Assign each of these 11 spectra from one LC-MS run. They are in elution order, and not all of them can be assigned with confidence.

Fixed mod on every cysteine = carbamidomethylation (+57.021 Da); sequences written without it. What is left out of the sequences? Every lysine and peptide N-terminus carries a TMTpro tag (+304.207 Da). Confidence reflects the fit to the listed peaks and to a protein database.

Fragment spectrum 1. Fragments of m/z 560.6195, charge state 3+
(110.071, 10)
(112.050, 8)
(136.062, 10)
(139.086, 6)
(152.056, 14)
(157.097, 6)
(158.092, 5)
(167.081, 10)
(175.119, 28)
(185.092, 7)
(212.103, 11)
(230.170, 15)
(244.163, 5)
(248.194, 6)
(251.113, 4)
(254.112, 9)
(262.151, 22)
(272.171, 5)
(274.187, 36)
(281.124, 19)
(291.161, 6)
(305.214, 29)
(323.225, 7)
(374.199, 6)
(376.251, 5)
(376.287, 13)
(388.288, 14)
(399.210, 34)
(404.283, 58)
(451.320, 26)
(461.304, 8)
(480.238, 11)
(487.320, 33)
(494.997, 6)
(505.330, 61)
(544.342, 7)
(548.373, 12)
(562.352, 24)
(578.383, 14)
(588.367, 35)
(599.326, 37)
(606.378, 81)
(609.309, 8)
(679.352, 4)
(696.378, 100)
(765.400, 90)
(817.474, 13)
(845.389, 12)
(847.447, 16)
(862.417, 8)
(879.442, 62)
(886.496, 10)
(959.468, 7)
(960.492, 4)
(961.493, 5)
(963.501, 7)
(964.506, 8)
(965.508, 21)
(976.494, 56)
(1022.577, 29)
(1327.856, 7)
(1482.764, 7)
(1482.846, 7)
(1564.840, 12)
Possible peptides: {"VTTPNS(+79.97)PSLHSR": "secure, 99%"}
Share of listed intensity explained: 66% | Protein match: Protein cordon-bleu (Cobl, Q5NBX1) | Location: 289-300
Peak annotations:
ion	m/z
immonium H	110.071
internal PS-CO	157.097
y1-NH3	158.092
internal PS-H2O	167.081
y1	175.119
internal PS	185.092
internal PN	212.103
y2	262.151
y5-H2O++	291.161
tag ion	305.214
a1	376.287
y3	399.210
b1	404.283
b2-H2O	487.320
b2	505.330
a3	578.383
b3-H2O	588.367
y5	599.326
b3	606.378
y6-NH3	679.352
y6	696.378
y7-H3PO4	765.400
b5	817.474
y8-H3PO4	879.442
b6-H3PO4	886.496
y9-H3PO4	976.494

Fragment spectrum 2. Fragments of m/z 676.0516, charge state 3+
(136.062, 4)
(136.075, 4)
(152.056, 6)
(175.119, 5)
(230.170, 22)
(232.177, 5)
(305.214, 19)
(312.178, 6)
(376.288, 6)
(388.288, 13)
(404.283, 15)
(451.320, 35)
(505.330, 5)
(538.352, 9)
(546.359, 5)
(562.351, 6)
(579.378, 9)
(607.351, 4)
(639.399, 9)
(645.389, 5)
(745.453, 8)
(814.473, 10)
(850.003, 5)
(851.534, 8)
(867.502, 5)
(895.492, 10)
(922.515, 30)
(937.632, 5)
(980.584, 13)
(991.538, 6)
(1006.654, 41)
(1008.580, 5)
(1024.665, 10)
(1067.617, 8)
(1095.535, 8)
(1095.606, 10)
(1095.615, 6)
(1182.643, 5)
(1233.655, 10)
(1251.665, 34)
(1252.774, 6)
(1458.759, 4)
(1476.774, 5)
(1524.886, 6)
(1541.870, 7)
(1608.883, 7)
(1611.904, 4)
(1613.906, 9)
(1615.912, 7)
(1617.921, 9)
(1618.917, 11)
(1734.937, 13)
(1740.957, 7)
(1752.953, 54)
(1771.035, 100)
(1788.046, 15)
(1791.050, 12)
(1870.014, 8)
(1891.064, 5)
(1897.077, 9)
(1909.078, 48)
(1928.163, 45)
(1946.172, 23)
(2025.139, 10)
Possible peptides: {"VTKS(+79.97)PGETSK": "secure, 99%"}
Share of listed intensity explained: 23% | Protein match: NSFL1 cofactor p47 (Nsfl1c, Q9CZ44) | Location: 137-146
Peak annotations:
ion	m/z
tag ion	305.214
a1	376.288
b1	404.283
y1	451.320
b2	505.330
y2	538.352
y3	639.399
b7-H3PO4++	645.389
y6	922.515
b3	937.632
y7-H3PO4	991.538
b4-H3PO4	1006.654
y9-H3PO4	1524.886

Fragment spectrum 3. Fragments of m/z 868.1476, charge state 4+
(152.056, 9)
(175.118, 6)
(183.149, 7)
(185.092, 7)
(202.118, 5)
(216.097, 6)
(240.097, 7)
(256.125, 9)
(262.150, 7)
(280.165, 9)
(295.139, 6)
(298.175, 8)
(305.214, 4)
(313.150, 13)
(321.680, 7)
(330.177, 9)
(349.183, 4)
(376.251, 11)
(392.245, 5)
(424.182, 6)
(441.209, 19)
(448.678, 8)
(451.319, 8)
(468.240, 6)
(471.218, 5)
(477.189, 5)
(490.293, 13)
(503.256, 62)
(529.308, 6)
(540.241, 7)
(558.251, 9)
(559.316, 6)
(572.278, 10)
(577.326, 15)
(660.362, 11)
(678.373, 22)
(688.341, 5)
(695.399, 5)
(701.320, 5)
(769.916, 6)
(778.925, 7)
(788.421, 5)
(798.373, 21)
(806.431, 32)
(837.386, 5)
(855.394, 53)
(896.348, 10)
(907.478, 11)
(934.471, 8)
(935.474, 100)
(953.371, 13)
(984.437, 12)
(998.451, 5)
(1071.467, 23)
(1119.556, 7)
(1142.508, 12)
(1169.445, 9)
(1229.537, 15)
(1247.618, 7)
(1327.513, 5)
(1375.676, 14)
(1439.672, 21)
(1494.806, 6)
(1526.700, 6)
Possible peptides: {"ANSTQEPSQQPASSGASPLSASEGPES(+79.97)PGSSR": "secure, 99%"}
Share of listed intensity explained: 82% | Protein match: PDZ and LIM domain protein 5 (Pdlim5, Q8CI51) | Location: 306-337
Peak annotations:
ion	m/z
y1	175.118
internal PS	185.092
internal SQ	216.097
y2	262.150
internal SPL-H2O	280.165
internal PSQ-H2O	295.139
internal SPL	298.175
tag ion	305.214
internal PSQ	313.150
y3	349.183
b1	376.251
internal PSQQ	441.209
y8++	448.678
internal PASSGA	471.218
y9++	477.189
b2	490.293
y5	503.256
b3-H2O	559.316
y6-H3PO4	572.278
b3	577.326
b4-H2O	660.362
b4	678.373
y7-H3PO4	701.320
b5-H2O	788.421
y8-H3PO4	798.373
b5	806.431
y9-H3PO4	855.394
y8	896.348
a6	907.478
b6	935.474
y9	953.371
y10-H3PO4	984.437
y11-H3PO4	1071.467
b8	1119.556
y12-H3PO4	1142.508
y11	1169.445
y13-H3PO4	1229.537
b9	1247.618
y13	1327.513
b10	1375.676
y15-H3PO4	1439.672
y16-H3PO4	1526.700

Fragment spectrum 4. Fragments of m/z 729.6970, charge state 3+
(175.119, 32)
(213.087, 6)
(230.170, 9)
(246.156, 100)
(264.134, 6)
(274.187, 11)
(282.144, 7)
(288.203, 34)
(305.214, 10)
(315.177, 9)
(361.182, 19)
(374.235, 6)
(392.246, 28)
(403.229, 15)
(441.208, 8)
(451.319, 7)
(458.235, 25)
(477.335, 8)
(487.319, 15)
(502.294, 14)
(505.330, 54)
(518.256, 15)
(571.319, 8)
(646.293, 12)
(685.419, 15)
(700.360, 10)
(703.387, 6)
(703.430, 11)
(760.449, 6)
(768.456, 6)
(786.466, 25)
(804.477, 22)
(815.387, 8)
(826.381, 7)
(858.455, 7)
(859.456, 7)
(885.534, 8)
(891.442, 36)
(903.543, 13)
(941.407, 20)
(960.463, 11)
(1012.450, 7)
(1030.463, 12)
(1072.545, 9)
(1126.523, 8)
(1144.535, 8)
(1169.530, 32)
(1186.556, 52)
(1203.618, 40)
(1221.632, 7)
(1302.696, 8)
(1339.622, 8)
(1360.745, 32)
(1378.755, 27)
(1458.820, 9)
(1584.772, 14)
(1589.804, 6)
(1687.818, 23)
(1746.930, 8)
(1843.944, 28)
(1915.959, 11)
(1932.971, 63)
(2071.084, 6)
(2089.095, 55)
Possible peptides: {"SLPTTVPES(+79.97)PNYRN(+0.98)AR": "favoured, 80%", "another sequence or form": "outside chance, 20%"}
Peak annotations:
ion	m/z
y1	175.119
y2	246.156
tag ion	305.214
y3	361.182
b1	392.246
a2	477.335
b2-H2O	487.319
b2	505.330
internal PNYRN(+0.98)	646.293
b4-H2O	685.419
b4	703.430
b5-H2O	786.466
b5	804.477
b6-H2O	885.534
y7	891.442
b6	903.543
y8-H3PO4	960.463
y10-H3PO4	1186.556
y14-H3PO4	1584.772
b14-H3PO4	1843.944

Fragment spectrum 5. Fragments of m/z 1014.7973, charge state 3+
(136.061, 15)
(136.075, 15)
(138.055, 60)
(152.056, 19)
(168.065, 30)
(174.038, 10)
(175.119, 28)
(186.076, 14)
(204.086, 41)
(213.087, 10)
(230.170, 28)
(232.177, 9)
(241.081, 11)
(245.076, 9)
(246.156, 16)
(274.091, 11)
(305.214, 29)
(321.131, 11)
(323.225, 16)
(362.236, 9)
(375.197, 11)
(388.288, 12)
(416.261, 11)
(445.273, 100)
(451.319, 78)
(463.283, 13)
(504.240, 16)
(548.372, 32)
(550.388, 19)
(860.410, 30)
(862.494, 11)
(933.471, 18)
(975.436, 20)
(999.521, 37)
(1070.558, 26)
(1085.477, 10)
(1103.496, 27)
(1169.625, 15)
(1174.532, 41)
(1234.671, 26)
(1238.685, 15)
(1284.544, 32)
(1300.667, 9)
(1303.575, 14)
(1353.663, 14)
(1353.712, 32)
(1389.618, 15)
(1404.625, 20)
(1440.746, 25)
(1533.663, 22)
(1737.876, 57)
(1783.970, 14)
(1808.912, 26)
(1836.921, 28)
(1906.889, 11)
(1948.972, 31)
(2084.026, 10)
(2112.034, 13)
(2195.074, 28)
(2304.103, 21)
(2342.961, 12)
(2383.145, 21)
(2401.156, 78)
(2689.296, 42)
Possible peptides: {"GT(+79.97)PPWS(+79.97)DGLTTDDSERPQEGK as its M+1 isotope": "uncertain, 45%", "GTPPWS(+79.97)DGLT(+79.97)TDDSERPQEGK as its M+1 isotope": "outside chance, 15%", "GTPPWS(+79.97)DGLTT(+79.97)DDSERPQEGK as its M+1 isotope": "outside chance, 10%", "GT(+79.97)PPWSDGLT(+79.97)TDDSERPQEGK as its M+1 isotope": "outside chance, 5%", "another sequence or form": "outside chance, 25%"}
Same sequence; the site is what is uncertain.
Peak annotations (first sequence):
ion	m/z
tag ion	305.214
b1	362.236
b2-H3PO4	445.273
y1	451.319
y5	862.494
y8	1234.671
y14	1836.921
y18-H3PO4	2304.103
y19-H3PO4	2401.156

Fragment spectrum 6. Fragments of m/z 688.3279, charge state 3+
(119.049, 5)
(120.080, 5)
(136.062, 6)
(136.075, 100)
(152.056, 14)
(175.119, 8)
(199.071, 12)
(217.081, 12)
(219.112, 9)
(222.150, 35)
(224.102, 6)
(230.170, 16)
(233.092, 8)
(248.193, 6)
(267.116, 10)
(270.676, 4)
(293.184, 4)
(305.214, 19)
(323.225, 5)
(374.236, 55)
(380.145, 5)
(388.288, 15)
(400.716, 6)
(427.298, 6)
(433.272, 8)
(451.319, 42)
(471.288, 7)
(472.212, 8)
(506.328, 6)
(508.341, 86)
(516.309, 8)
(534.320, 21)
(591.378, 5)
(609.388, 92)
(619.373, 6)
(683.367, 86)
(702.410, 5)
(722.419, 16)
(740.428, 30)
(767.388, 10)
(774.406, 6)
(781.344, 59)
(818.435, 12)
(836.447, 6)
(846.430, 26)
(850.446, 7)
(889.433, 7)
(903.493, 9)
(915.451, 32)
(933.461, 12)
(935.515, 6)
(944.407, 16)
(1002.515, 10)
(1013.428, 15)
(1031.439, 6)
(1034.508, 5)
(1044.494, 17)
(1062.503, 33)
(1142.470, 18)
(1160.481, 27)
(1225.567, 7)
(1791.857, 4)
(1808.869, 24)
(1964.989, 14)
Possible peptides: {"S(+79.97)PPDYSEYMTGK": "secure, 99%"}
Share of listed intensity explained: 63%
Peak annotations:
ion	m/z
immonium Y	136.075
internal SE-H2O	199.071
internal SE	217.081
tag ion	305.214
internal YSE	380.145
y1	451.319
b2-H3PO4	471.288
b1	472.212
y2	508.341
y3-H2O	591.378
y3	609.388
b4-H3PO4	683.367
y4-H2O	722.419
y4	740.428
b4	781.344
b5-H3PO4	846.430
y5	903.493
b6-H3PO4	933.461
b5	944.407
b6-H2O	1013.428
b6	1031.439
b7-H3PO4	1062.503
b7-H2O	1142.470
b7	1160.481
b8-H3PO4	1225.567

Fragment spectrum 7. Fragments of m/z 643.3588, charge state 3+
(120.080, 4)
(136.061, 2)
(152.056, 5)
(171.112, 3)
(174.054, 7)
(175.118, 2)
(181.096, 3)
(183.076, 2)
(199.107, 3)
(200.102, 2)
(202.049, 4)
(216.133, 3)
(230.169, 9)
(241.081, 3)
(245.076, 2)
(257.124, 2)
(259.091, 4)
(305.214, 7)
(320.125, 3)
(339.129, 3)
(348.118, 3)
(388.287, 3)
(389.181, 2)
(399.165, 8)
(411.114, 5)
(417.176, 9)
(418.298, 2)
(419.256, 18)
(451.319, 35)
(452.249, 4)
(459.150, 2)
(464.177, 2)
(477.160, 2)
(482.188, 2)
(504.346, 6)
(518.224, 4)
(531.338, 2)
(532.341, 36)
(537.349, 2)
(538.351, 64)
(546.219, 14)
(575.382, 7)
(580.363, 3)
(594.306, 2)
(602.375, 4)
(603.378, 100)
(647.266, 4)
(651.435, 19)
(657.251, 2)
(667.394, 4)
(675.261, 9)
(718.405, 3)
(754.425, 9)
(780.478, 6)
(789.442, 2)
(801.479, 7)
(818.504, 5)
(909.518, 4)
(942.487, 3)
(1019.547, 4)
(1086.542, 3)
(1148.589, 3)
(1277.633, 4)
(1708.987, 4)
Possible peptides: {"NLAPTW(+31.99)EELSK": "probable, 90%"}
Share of listed intensity explained: 76% | Protein match: Thioredoxin domain-containing protein 5 (Txndc5, Q91W90) | Location: 340-350
Peak annotations:
ion	m/z
internal PT-CO	171.112
internal PT-H2O	181.096
internal PT	199.107
internal EE-H2O	241.081
internal EE	259.091
tag ion	305.214
internal TW(+31.99)	320.125
internal W(+31.99)E	348.118
internal PTW(+31.99)-H2O	399.165
internal PTW(+31.99)	417.176
b1	419.256
y1	451.319
internal W(+31.99)EE-H2O	459.150
internal W(+31.99)EE	477.160
a2	504.346
b2	532.341
y2	538.351
internal PTW(+31.99)E	546.219
a3	575.382
b3	603.378
y3	651.435
internal PTW(+31.99)EE	675.261
y4	780.478
b5	801.479
y5	909.518
b6	1019.547
b7	1148.589
b8	1277.633

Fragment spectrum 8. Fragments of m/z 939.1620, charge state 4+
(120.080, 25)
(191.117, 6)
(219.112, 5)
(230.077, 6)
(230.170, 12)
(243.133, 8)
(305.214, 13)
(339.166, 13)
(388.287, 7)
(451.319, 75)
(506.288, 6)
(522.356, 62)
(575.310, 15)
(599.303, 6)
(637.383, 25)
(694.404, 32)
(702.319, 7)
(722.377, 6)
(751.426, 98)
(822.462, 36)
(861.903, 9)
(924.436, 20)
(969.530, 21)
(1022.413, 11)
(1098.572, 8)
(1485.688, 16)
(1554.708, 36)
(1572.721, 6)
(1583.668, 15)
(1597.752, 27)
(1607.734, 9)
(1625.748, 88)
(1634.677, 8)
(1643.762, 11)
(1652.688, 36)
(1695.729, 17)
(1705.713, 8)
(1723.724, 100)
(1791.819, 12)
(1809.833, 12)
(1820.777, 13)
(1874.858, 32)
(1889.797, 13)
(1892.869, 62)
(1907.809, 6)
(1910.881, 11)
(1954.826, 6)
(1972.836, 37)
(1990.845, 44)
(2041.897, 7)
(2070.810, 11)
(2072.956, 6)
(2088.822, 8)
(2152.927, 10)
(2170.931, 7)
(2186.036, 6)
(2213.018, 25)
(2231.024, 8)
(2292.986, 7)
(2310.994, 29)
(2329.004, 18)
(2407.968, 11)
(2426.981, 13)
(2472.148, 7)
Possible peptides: {"SNS(+79.97)FSDEREFSAPS(+79.97)T(+79.97)PTGTLEFAGGDAK": "uncertain, 45%", "SNS(+79.97)FSDEREFS(+79.97)APST(+79.97)PTGTLEFAGGDAK": "outside chance, 20%", "another sequence or form": "outside chance, 35%"}
Same sequence; the site is what is uncertain.
Peak annotations (first sequence):
ion	m/z
immonium F	120.080
internal FA-CO	191.117
internal FA	219.112
internal GGD	230.077
internal LE	243.133
tag ion	305.214
y1	451.319
b2	506.288
y2	522.356
b3-H3PO4	575.310
internal PTGTLE	599.303
y3	637.383
y4	694.404
b4-H3PO4	722.377
y5	751.426
y6	822.462
b6-H3PO4	924.436
y7	969.530
b6	1022.413
y8	1098.572
b10-H3PO4	1485.688
b11-H3PO4	1572.721
b10	1583.668
b12-H3PO4	1643.762
b11-H2O	1652.688
b12-H2O	1723.724
b13-H2O	1820.777
b14-H3PO4	1907.809
b15-H3PO4	2088.822

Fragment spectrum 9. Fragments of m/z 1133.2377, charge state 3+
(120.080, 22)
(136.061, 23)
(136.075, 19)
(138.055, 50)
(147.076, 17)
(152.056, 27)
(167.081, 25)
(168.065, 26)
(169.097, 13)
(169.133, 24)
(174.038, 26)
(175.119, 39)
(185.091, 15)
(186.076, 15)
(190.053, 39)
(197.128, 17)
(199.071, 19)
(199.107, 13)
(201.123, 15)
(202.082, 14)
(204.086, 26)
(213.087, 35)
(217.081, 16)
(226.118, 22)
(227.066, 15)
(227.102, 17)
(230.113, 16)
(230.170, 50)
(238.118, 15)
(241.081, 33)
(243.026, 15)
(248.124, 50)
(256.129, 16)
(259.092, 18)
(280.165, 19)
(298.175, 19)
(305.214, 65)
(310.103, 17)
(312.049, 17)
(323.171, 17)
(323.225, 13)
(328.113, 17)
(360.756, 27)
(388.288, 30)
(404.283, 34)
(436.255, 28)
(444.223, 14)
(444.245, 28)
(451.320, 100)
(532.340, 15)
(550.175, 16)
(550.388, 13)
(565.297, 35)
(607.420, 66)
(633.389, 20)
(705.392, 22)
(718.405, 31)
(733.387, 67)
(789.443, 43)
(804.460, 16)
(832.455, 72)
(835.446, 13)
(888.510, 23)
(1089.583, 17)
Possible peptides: {"MEPAVPPQALNSGS(+79.97)PAPQSNQVPASLPVTQ as its M+1 isotope": "outside chance, 30%", "MEPAVPPQALNSGSPAPQSNQVPAS(+79.97)LPVTQ as its M+1 isotope": "outside chance, 15%", "MEPAVPPQALNSGSPAPQS(+79.97)NQVPASLPVTQ as its M+1 isotope": "outside chance, 10%", "MEPAVPPQALNS(+79.97)GSPAPQSNQVPASLPVTQ as its M+1 isotope": "outside chance, 5%", "another sequence or form": "uncertain, 40%"}
Same sequence; the site is what is uncertain.
Peak annotations (first sequence):
ion	m/z
y1	147.076
y2-H2O	230.113
y2	248.124
tag ion	305.214
b1	436.255
y4	444.245
b2	565.297
a4	705.392
b4	733.387
a5	804.460
b5	832.455

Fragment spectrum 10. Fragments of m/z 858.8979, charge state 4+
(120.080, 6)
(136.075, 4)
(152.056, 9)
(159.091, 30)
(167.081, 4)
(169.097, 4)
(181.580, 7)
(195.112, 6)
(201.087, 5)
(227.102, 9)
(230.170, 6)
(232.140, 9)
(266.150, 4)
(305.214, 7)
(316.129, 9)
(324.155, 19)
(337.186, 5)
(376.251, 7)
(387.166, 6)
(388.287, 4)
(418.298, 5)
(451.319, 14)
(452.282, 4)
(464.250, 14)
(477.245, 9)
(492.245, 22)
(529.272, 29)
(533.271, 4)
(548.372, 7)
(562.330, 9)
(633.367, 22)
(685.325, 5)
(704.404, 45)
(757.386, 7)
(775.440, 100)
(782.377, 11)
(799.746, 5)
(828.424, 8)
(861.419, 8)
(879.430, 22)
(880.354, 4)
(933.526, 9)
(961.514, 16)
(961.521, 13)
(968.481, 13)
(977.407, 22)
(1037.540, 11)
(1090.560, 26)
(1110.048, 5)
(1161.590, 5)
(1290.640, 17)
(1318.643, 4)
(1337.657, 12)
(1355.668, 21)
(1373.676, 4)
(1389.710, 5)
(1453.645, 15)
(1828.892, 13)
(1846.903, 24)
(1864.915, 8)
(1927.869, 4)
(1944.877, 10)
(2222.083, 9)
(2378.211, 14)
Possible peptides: {"AWAAAWEAEVPPEPAPPAAAS(+79.97)PPSS(+79.97)PAEGR as its M+1 isotope": "favoured, 80%", "AWAAAWEAEVPPEPAPPAAAS(+79.97)PPS(+79.97)SPAEGR as its M+1 isotope": "outside chance, 20%"}
Same sequence; the site is what is uncertain.
Protein match: Dapper homolog 3 (Dact3, Q0PHV7) | Location: 307-336
Peak annotations (first sequence):
ion	m/z
immonium W	159.091
internal PA	169.097
internal PP	195.112
internal EA	201.087
internal PE	227.102
y2	232.140
internal PAP	266.150
tag ion	305.214
internal WE	316.129
internal PPE	324.155
internal APPA	337.186
b1	376.251
internal AWE	387.166
internal PPEPA	492.245
y5	529.272
b2	562.330
b3	633.367
y7-H3PO4	685.325
b4	704.404
b5	775.440
y8-H3PO4	782.377
y9-H3PO4	879.430
y8	880.354
a6	933.526
b6	961.521
y9	977.407
b7	1090.560
b8	1161.590
b9	1290.640
b10	1389.710
y15-H3PO4	1453.645
y20-H3PO4	1944.877

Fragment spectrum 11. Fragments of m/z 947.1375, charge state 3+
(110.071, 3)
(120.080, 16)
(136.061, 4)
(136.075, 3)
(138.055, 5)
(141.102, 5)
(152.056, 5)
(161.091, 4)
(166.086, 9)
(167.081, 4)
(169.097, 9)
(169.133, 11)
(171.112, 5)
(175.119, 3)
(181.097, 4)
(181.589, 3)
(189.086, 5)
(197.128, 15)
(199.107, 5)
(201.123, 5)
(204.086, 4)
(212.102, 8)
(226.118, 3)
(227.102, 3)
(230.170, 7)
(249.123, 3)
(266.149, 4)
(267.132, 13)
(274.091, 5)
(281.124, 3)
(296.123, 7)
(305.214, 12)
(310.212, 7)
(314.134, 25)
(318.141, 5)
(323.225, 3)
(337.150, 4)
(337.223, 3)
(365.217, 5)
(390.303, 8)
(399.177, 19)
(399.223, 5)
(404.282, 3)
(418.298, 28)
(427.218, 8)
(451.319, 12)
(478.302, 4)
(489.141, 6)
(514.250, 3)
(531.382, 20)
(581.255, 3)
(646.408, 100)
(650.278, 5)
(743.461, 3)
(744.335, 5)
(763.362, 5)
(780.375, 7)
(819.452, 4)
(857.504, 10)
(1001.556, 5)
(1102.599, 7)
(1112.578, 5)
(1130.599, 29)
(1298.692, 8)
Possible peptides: {"ILDPNSGEPAPVLSS(+79.97)PTPTDLSTF": "uncertain, 55%", "ILDPNSGEPAPVLSSPT(+79.97)PTDLSTF": "outside chance, 20%", "ILDPNSGEPAPVLS(+79.97)SPTPTDLSTF": "outside chance, 10%"}
Same sequence; the site is what is uncertain.
Protein match: Ran GTPase-activating protein 1 (Rangap1, P46061) | Location: 416-439
Peak annotations (first sequence):
ion	m/z
immonium F	120.080
internal PA-CO	141.102
internal ST-CO	161.091
y1	166.086
internal PA	169.097
internal PV-CO	169.133
internal PT-CO	171.112
internal PT-H2O	181.097
internal ST	189.086
internal PV	197.128
internal PT	199.107
internal LS	201.123
internal PN	212.102
internal EP	227.102
y2-H2O	249.123
internal PAP	266.149
y2	267.132
internal PTD-H2O	296.123
tag ion	305.214
internal PVL	310.212
internal PTD	314.134
internal PAPV	365.217
a1	390.303
b1	418.298
internal PTDL	427.218
internal PAPVL	478.302
internal PTDLS	514.250
b2	531.382
b3	646.408
b4	743.461
y7	780.375
b5	857.504
b7	1001.556
a8	1102.599
b8	1130.599
b10	1298.692

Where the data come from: Sample species: Mus musculus. Enzymatic digestion was performed using trypsin. MS/MS acquired on Orbitrap Fusion Lumos.